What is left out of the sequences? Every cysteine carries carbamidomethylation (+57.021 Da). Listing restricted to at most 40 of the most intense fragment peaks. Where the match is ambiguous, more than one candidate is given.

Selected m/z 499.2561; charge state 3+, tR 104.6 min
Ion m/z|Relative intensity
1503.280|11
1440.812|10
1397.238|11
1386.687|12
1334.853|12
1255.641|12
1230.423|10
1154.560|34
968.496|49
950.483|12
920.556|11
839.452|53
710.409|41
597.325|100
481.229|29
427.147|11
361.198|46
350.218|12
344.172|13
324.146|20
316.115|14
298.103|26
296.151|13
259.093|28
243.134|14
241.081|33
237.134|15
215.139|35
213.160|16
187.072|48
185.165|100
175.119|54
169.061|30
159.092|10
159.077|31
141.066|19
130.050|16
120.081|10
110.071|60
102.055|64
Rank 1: VLEGEEEIVHWR [secure]
Mods: none; Formula: C67H102N18O21; Calculated mass: 1494.7467 Da; Backbone bonds with an ion: 8 of 11; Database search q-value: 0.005; Source protein: Lupus La protein (MGAL_10B084019, A0A8B6G660); Location: 348-359
Annotation: 185.17 (a2); 597.33 (y4); 102.06 (immonium E); 110.07 (immonium H); 175.12 (y1); 839.45 (y6); 968.50 (y7); 187.07 (int(EG)); 361.20 (y2); 710.41 (y5); 215.14 (int(LE-CO)); 1154.56 (y9); 241.08 (int(EE-H2O)); 159.08 (int(EG-CO)); 169.06 (int(EG-H2O)); 481.23 (y3-NH3); 259.09 (int(EE)); 298.10 (int(EGE-H2O)); 324.15 (int(HW)); 213.16 (b2); 237.13 (int(VH)); 316.12 (int(EGE)); 243.13 (int(LE)); 296.15 (int(HW-CO)); 344.17 (y2-NH3); 350.22 (int(IVH)); 950.48 (y7-H2O); 159.09 (immonium W)

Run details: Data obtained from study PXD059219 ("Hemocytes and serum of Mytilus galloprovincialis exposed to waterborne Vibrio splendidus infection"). Organism(s): Mytilus galloprovincialis. Experimental condition: run type: fraction series; material: hemocytes; tmt mix: 5 control and 5 Vibrio splendidus infected pools; fraction: high pH fraction 1. The proteins were cleaved with trypsin. The mass spectrometer was LTQ Orbitrap Elite.